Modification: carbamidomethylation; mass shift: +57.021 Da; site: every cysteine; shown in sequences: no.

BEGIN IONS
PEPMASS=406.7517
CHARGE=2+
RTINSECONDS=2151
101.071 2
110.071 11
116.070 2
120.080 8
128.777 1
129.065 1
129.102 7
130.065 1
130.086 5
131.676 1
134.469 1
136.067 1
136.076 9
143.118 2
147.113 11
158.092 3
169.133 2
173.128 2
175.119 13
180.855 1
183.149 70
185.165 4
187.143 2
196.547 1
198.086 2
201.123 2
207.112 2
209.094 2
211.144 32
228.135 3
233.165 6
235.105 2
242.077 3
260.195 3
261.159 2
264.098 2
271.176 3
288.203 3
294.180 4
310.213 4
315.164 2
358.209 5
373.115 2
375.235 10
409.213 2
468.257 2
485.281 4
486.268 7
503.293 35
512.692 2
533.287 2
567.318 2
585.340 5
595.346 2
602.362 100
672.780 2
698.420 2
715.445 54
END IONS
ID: PLVQSLR
Reliability: 0.99
Modifications: none | Elemental formula: C36H65N11O10 | Calculated monoisotopic mass: 811.4916 Da | Precursor mass error: -3.4 ppm | Explained intensity: 76% | Bond coverage: 6 of 6 | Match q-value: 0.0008 | From protein: Lanosterol synthase (LSS, P48449)
Peaks accounted for:
175.119: y1
288.203: y2
375.235: y3
503.293: y4
602.362: y5
715.445: y6
211.144: b2
310.213: b3
158.092: y1-NH3
271.176: y2-NH3
358.209: y3-NH3
485.281: y4-H2O
486.268: y4-NH3
585.340: y5-NH3
698.420: y6-NH3
183.149: a2
173.128: int SL-CO
201.123: int SL
228.135: int VQ
315.164: int VQS
101.071: imm Q

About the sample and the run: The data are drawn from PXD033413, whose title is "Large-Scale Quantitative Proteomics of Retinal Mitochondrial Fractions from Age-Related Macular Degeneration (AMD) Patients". Sample origin: Homo sapiens. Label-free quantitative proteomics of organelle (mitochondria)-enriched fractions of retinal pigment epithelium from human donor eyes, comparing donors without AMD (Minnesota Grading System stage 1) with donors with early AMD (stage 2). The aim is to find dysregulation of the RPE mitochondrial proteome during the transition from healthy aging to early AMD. The sample: material: retinal pigment epithelium, organelle-enriched fraction; clinical group: early AMD (Minnesota Grading System stage 2). Enzymatic digestion was performed using trypsin. Instrument: Orbitrap Fusion Lumos.